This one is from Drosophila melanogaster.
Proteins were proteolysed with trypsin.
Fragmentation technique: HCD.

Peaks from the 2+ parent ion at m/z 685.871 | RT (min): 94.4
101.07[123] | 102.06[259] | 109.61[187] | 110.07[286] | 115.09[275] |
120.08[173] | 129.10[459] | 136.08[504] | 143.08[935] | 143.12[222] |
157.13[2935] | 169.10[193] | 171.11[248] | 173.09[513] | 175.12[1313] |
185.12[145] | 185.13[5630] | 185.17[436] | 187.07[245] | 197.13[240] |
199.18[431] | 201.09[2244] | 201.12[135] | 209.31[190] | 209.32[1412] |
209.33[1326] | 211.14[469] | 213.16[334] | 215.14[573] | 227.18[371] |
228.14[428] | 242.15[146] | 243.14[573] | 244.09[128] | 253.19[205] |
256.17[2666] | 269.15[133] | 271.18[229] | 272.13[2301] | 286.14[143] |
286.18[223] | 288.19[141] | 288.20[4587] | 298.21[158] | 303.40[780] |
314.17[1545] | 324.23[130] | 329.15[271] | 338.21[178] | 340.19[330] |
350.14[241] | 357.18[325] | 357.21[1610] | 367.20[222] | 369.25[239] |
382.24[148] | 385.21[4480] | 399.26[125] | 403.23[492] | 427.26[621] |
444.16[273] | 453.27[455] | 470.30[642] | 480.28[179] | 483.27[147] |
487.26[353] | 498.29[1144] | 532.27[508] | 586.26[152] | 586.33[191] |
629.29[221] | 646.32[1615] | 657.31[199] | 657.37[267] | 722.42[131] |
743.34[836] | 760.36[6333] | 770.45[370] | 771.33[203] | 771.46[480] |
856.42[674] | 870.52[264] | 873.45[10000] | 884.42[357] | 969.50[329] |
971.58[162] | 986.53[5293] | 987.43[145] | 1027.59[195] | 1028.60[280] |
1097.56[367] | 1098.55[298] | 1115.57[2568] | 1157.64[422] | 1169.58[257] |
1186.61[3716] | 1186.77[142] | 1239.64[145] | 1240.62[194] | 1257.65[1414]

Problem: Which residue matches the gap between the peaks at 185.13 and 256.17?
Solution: A residue mass of 71.04, that of alanine (A), matches the observed gap of 71.04.

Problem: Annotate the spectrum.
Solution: 175.12 = y1 +R; 288.20 = y2 +L; 403.23 = y3 +D; 532.27 = y4 +E; 646.32 = y5 +N; 760.36 = y6 +N; 873.45 = y7 +L; 986.53 = y8 +I; 1115.57 = y9 +E; 1186.61 = y10 +A; 1257.65 = y11 +A; 185.13 = b2 +IA; 256.17 = b3 +A; 385.21 = b4 +E; 498.29 = b5 +I; 271.18 = y2-NH3; 629.29 = y5-NH3; 743.34 = y6-NH3; 856.42 = y7-NH3; 969.50 = y8-NH3; 1097.56 = y9-H2O; 1098.55 = y9-NH3; 1169.58 = y10-NH3; 1239.64 = y11-H2O; 1240.62 = y11-NH3; 367.20 = b4-H2O; 480.28 = b5-H2O; 157.13 = a2; 357.21 = a4; 470.30 = a5; 115.09 = int. AA-CO; 143.08 = int. AA; 173.09 = int. AE-CO; 199.18 = int. IL-CO; 201.09 = int. AE; 215.14 = int. EI-CO; 227.18 = int. IL; 228.14 = int. LN; 243.14 = int. EI; 244.09 = int. NE; 272.13 = int. AAE; 314.17 = int. AEI; 427.26 = int. AEIL; 102.06 = immonium E

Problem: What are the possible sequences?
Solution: IAAEILNNEDLR (99%)

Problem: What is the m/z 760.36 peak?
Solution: m/z 760.36, ion y6, the last 6 residues (NNEDLR), charge 1+.

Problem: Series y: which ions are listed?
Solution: y1, y2, y3, y4, y5, y6, y7, y8, y9, y10 and y11.

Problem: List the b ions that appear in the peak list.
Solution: b2, b3, b4 and b5.

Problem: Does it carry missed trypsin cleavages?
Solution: No site was missed.